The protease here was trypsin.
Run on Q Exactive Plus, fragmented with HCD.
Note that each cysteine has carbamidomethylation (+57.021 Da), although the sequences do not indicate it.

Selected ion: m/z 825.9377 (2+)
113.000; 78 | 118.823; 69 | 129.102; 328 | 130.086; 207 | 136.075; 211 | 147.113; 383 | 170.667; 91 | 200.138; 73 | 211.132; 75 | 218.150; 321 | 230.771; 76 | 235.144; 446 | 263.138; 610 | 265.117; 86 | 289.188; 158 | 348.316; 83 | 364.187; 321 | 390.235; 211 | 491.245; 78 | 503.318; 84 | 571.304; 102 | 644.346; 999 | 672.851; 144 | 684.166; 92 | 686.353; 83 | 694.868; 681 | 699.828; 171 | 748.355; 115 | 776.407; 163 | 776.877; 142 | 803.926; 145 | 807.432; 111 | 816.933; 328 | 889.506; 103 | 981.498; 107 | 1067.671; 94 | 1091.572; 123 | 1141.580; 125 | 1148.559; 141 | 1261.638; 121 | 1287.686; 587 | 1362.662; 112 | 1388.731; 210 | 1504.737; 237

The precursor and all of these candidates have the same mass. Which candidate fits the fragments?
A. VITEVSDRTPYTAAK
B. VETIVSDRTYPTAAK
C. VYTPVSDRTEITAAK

Choose C, VYTPVSDRTEITAAK. Per candidate, the matched b and y ions number 7 for A, 7 for B and 16 for C.

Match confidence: 0.99
What each peak is: 129.10 y1-H2O, 130.09 y1-NH3, 136.08 Y immonium, 147.11 y1, 200.14 y2-H2O, 218.15 y2, 235.14 a2, 263.14 b2, 265.12 internal YT, 289.19 y3, 364.19 b3, 390.24 y4, 503.32 y5, 644.35 y12++, 672.85 b12-H2O++, 686.35 y13-NH3++, 694.87 y13++, 776.41 y14++, 816.93 precursor-H2O++, 889.51 y8, 1091.57 y10, 1148.56 b10, 1261.64 b11, 1287.69 y12, 1388.73 y13